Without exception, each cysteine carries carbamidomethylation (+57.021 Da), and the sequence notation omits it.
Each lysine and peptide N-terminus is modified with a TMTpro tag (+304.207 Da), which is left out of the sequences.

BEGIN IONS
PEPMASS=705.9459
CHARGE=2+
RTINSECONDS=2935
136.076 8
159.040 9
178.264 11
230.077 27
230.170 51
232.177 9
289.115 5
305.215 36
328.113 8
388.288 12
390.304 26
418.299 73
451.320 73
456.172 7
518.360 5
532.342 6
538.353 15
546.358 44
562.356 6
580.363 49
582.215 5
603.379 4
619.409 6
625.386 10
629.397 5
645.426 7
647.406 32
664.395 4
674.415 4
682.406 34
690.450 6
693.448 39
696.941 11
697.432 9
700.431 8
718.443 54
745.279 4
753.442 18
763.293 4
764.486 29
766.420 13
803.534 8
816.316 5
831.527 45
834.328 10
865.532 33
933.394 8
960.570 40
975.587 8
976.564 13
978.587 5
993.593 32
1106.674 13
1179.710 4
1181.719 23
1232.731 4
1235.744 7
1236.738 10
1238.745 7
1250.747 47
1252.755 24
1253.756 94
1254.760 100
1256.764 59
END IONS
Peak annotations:
y1+: 451.320
y2+: 580.363
y3+: 693.448
y4+: 764.486
y5+: 865.532
y6+: 993.593
b1+: 418.299
b2+: 546.358
b3+: 647.406
b4+: 718.443
b5+: 831.527
b6+: 960.570
y2-H2O+: 562.356
y6-H2O+: 975.587
y6-NH3+: 976.564
b3-H2O+: 629.397
b4-H2O+: 700.431
a1+: 390.304
a2+: 518.360
a3+: 619.409
a4+: 690.450
a5+: 803.534
precursor-H2O++: 696.941
precursor-NH3++: 697.432
intact tag: 305.215
Candidates, best first:
1. LQTAIEK, probability 80%
2. LQTALEK, probability 20%

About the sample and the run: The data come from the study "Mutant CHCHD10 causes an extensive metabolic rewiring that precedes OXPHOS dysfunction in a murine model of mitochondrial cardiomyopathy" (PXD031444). Species: Mus musculus. Experimental condition: material: heart. Proteins were cut into peptides with trypsin. How were the spectra acquired? On Orbitrap Fusion Lumos, using HCD.